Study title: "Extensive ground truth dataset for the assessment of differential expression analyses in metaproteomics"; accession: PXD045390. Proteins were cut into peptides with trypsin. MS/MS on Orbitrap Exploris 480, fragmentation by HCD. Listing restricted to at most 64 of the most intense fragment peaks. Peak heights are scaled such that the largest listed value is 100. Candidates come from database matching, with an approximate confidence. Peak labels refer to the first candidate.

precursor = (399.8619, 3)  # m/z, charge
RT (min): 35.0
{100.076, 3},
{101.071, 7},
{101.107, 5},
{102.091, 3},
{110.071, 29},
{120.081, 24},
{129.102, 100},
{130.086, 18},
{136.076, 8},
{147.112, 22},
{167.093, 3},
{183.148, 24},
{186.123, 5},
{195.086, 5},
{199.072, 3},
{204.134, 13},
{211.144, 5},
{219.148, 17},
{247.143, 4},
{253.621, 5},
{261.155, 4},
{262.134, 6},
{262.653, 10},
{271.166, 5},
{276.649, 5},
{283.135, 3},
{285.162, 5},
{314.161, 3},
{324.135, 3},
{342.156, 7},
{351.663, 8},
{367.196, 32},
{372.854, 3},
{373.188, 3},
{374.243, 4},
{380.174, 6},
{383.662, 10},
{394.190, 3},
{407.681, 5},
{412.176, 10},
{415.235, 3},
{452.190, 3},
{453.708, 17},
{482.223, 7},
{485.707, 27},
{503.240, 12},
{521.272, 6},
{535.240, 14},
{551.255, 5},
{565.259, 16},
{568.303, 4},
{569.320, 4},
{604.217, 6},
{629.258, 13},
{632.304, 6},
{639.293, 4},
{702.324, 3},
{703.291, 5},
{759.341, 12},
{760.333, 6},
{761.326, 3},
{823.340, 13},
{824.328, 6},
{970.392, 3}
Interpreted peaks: 147.11 y1, 204.13 y2, 367.20 y3, 482.22 y4, 629.26 y5, 383.66 y6++, 823.34 y7, 412.18 y7++, 485.71 y8++, 535.24 y9++, 569.32 b5, 285.16 b5++, 129.10 y1-H2O, 130.09 y1-NH3, 186.12 y2-H2O, 565.26 y5-CH4SO, 702.32 y6-CH4SO, 351.66 y6-CH4SO++, 759.34 y7-CH4SO, 380.17 y7-CH4SO++, 453.71 y8-CH4SO++, 503.24 y9-CH4SO++, 211.14 b2-NH3, 415.24 b4-NH3, 276.65 b5-NH3++, 407.68 b7-NH3++, 101.11 a1, 394.19 p-NH3+++, 167.09 GH-CO internal, 195.09 GH internal, 219.15 VF-CO internal, 247.14 VF internal, 342.16 FGH internal, 110.07 imm(H), 120.08 imm(F), 136.08 imm(Y)
Candidates:
* KVFGHM(+15.99)DYGK - 99%
Modified residues: oxidation on M6
Elemental formula: C54H80N14O15S
Calculated monoisotopic mass: 1196.5648 Da
Precursor error: -0.8 ppm
Explained intensity: 77%
Backbone bonds with an ion: 9 of 9
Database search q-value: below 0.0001
Order not fixed by the main ion series: none